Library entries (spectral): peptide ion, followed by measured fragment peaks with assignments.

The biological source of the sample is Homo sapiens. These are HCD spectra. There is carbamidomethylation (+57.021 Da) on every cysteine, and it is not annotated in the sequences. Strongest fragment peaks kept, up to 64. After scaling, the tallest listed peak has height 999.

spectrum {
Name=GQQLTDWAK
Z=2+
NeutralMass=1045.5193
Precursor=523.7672
       m/z norm. int.      label
================================
   124.040         60
   129.066        412
   129.103        189     y1-H2O
   130.065         55
   130.087        165     y1-NH3
   141.066        225
   147.113        312         y1
   152.035        264
   158.093         90         a2
   159.092        365 immonium W
   169.061        864     b2-NH3
   171.059        277
   175.120        164
   186.088        999         b2
   197.129        109
   199.054        270
   201.124         64     y2-NH3
   203.115        102
   214.155         80 internal-QL-CO
   217.083         56 internal-TD
   218.150        391         y2
   240.099        195
   242.151         58 internal-QL
   269.124         66
   280.093         81
   288.204        716
   297.120        343     b3-NH3
   308.162         82
   314.082        719
   314.145        269         b3
   316.079         70
   330.167         73 internal-LTD
   357.121         81
   382.209         65
   385.114         97
   403.162        149 internal-TDW
   403.229         88
   404.230        647         y3
   413.713         54
   422.223        342   y7-H2O^2
   440.214         94
   441.198         94
   474.199        112 internal-TDWA
   486.253         60   y8-H2O^2
   498.229        134
   506.752         59
   519.258        364         y4
   532.274        189
   587.280         61
   599.283         62
   620.306        906         y5
   627.280         73
   643.312        105         b6
   644.307        104
   660.333        227
   697.329         67
   715.355        106
   731.370        168
   733.389        751         y6
   843.437        205     y7-H2O
   844.425        605     y7-NH3
   846.403        185
   861.448        405         y7
   918.438         60
}
Reliability: 0.99

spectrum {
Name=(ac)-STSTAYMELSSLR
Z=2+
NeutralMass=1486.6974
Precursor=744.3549
       m/z norm. int.      label
================================
   101.071         74
   102.055        152         a1
   116.071        127
   120.081        100
   136.076        154 immonium Y
   143.082        119
   161.092        184 internal-TS-CO
   171.077        360 internal-TS-H2O
   173.092         47 internal-TA
   175.119        176         y1
   185.092         33
   185.165         65
   189.087        210 internal-TS
   192.627         52
   203.103         48         a2
   213.087        136     b2-H2O
   213.160         51
   216.098         33
   231.098        107         b2
   242.114         42
   272.124         34
   274.188        172
   284.124         61
   288.203         49         y2
   300.119        250     b3-H2O
   302.135         41
   314.135         57
   318.130         77         b3
   325.151         40
   342.203         30
   375.235        114         y3
   383.156         57
   389.215         40
   401.167        156     b4-H2O
   419.176         81         b4
   424.154         30 internal-YME
   427.182         32
   436.183         62
   447.188         34
   454.194        123
   462.267        231         y4
   472.204        139     b5-H2O
   490.215         58         b5
   575.352        276         y5
   617.258         30
   617.326         48
   635.269         33     b6-H2O
   704.394        380         y6
   716.392         45
   718.412         39
   835.435        738         y7
   849.451         68
   926.546         41
   983.557         42
   998.498        999         y8
  1012.515        114
  1046.524         63
  1069.535        516         y9
  1083.548         64
  1127.610         58
  1145.649         41
  1170.583        450        y10
  1281.617         46
  1299.628        187
}
Reliability: 0.99

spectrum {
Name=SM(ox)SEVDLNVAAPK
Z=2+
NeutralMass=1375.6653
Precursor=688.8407
       m/z norm. int.      label
================================
   102.056        128 immonium E
   115.087        120
   120.081        134
   127.087        123
   129.103        512     y1-H2O
   130.087        115     y1-NH3
   131.129        322
   136.040        291
   136.076        280
   141.102         58
   143.082        334
   147.113        259         y1
   153.066         98
   154.050        999
   155.082         51
   169.097        128
   171.077        319   b2-CH4SO
   175.120        145
   187.108        302
   189.087         53
   199.072         57
   199.108         95
   200.038        229
   201.087        111
   201.124        103
   203.119        100
   215.103        100
   216.096         78
   217.081        168
   218.048        187
   226.120         49
   226.155        166     y2-H2O
   228.134         94
   235.075        560         b2
   240.098         55
   244.166        749         y2
   244.213        135
   258.109        102   b3-CH4SO
   270.192         52
   272.172         58
   304.098        147     b3-H2O
   315.203        207         y3
   322.107        132         b3
   324.102        109
   343.161        119 internal-DLN
   365.255         53
   386.239        173         y4
   398.132         50
   433.138        124     b4-H2O
   442.231        118 internal-VDLN
   513.266         59
   531.127        218
   555.325         52
   584.303         50
   599.353        110         y6
   644.292         51
   670.342        203
   671.334        118
   672.356        418
   712.437        111         y7
   827.465        254         y8
   926.541        194         y9
   927.532         56
  1142.593        165
}
Reliability: 0.99

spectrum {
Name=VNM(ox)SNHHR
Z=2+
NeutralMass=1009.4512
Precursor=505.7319
       m/z norm. int.      label
================================
   110.071        119 immonium H
   134.993         38
   136.075        146
   149.044         40
   167.055         97
   167.081         42
   169.096         95
   175.118        634         y1
   197.091        109     b2-NH3
   212.102         96
   214.118        321         b2
   225.121         49
   235.142         39
   283.139         46
   299.060        171
   301.058        256
   312.178        578         y2
   325.659         41       y5^2
   329.191        101
   346.972         46
   361.154         40         b3
   367.176        339 y6-CH4SO^2
   372.168         43
   399.176        260       y6^2
   404.166         42
   407.170         49
   415.685        289
   416.250        101
   417.032         99
   418.992        160
   424.198        420 y7-CH4SO^2
   429.684        127
   439.171         97
   447.684        261   y7-NH3^2
   449.236        418         y3
   456.199        662       y7^2
   461.681        266
   464.725        108
   464.956        105
   465.218        473
   473.732        999 parent-CH4SO^2
   488.212         93
   496.728        160 parent-H2O^2
   497.218        214 parent-NH3^2
   539.330        194
   563.277        255         y4
   632.303         42     y5-H2O
   633.283         42     y5-NH3
   650.309        720         y5
   651.303        155
   663.313         90
   699.284        115         b6
   716.323         38
   733.347        489   y6-CH4SO
   772.347         45   b7-CH4SO
   797.339        198         y6
   830.362         44
   836.342         45         b7
   847.387        163   y7-CH4SO
   858.360        143
   896.371         42
   897.379         47
   911.389         93         y7
   922.353        100
}
Reliability: 0.99